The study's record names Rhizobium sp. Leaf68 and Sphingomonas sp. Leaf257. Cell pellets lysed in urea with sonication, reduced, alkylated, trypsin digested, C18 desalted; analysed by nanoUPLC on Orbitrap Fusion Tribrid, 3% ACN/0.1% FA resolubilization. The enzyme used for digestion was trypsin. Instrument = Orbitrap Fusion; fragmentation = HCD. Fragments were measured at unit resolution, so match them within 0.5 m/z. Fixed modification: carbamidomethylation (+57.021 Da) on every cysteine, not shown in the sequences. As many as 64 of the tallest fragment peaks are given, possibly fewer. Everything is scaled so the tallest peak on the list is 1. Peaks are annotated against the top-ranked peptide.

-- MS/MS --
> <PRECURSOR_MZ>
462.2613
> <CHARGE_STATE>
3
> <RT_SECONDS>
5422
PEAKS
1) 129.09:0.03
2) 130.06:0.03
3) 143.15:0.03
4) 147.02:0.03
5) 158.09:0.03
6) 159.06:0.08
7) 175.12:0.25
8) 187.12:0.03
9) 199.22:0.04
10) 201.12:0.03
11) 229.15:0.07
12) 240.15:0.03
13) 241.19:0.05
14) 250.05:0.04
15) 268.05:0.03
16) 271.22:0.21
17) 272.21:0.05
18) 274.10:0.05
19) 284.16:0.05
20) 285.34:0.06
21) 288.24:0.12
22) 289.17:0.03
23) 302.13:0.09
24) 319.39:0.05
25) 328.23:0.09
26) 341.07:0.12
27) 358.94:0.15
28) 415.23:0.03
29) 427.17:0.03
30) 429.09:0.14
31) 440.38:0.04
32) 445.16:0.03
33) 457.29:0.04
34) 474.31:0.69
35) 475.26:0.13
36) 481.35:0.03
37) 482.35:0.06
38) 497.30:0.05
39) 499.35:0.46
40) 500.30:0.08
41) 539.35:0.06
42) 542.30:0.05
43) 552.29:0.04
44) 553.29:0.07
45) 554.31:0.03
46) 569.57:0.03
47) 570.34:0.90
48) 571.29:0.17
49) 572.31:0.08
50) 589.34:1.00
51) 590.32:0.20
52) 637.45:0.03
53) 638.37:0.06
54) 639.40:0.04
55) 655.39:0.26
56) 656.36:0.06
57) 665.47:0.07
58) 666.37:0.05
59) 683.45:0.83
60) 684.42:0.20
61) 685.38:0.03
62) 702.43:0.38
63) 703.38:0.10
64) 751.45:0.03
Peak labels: 175.12 y1; 288.24 y2; 474.31 y3; 589.34 y4; 702.43 y5; 499.35 b4; 570.34 b5; 683.45 b6; 158.09 y1-NH3; 271.22 y2-NH3; 457.29 y3-NH3; 552.29 b5-H2O; 159.06 imm. W; 475.26 y3 13C; 500.30 b4 13C; 590.32 y4 13C; 684.42 b6 13C; 703.38 y5 13C
Sequences that fit:
* QRVDALIDWLR: 0.99
PTMs: none; Elemental formula: C62H101N19O17; Monoisotopic mass: 1383.7623 Da; Bond coverage: 7 of 10; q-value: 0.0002; Order not shown by the fragments: Q1-D4